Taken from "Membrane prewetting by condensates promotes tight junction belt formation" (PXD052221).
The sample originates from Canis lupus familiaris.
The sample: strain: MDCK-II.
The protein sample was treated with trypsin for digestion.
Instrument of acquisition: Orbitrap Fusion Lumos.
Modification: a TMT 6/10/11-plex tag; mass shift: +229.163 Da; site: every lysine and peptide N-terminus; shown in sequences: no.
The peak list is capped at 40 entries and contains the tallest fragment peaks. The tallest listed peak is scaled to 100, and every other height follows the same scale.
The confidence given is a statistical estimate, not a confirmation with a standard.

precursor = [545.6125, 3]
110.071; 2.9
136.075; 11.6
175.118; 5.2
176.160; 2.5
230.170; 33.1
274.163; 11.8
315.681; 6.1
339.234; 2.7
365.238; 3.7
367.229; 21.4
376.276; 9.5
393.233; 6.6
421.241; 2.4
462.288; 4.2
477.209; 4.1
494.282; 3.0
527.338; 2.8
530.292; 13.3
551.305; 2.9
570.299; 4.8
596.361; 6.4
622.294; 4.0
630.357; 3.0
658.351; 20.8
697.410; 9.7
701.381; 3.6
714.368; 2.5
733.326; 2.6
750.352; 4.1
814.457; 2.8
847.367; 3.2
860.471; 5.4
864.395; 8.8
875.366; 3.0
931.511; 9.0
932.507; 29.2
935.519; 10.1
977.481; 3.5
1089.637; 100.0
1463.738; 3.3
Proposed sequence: HYQINQQW[+3.9949]ER (highly likely, 90%)
Molecular formula: C69[13C]4H108N21[15N]O21 | Theoretical neutral mass: 1633.8164 Da | Share of listed intensity explained: 37% | Bonds covered: 7 of 9 | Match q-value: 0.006 | Residues whose order the peaks leave open: Q7-E9
Fragment ions: 230.170 intact tag, 367.229 b1, 658.351 b3, 530.292 b2, 136.075 imm Y, 864.395 y6, 175.118 y1, 477.209 y3-NH3, 750.352 y5, 622.294 y4, 977.481 y7, 847.367 y6-NH3, 630.357 a3, 110.071 imm H, 339.234 a1, 733.326 y5-NH3